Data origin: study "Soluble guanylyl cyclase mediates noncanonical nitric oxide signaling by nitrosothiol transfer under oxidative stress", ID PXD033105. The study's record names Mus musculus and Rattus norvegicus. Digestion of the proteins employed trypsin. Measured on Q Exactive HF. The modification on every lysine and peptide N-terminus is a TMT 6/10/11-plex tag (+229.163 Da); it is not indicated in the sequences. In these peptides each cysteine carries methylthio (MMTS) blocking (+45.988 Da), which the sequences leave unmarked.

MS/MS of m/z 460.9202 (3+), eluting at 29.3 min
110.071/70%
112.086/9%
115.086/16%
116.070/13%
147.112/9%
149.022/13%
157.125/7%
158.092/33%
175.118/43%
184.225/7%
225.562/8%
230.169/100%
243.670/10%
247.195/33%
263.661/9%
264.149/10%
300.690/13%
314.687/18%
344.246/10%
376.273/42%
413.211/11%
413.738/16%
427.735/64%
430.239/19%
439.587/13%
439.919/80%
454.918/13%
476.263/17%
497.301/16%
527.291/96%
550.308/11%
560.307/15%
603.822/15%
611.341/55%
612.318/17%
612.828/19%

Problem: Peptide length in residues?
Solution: 10 residues.

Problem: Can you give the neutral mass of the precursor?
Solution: A neutral mass of 1379.739 Da follows from (m/z − 1.00728) × 3.

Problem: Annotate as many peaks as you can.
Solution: 230.169 (whole tag), 527.291 (y5), 427.735 (b5 2+), 611.341 (b3-NH3), 175.118 (y1), 158.092 (y1-NH3), 430.239 (y4), 314.687 (b3 2+), 476.263 (b6 2+), 497.301 (b2-NH3), 603.822 (b9 2+), 560.307 (b8 2+), 454.918 (prec-H2O 3+), 413.211 (y4-NH3), 264.149 (y5 2+), 112.086 (imm. R-NH3)

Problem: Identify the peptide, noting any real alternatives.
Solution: RQNPEPPASR
Match confidence: near certain

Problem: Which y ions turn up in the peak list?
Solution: y1, y4 and y5.

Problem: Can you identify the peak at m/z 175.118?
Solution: Assignment for m/z 175.118: y1, i.e. the last residue (R), charge 1+.

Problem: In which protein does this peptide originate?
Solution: Putative phospholipase B-like 2 (Plbd2, Q4QQW8, Rattus norvegicus), residues 47 to 56.

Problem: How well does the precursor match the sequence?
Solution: -6.1 ppm, based on a calculated m/z of 460.9230.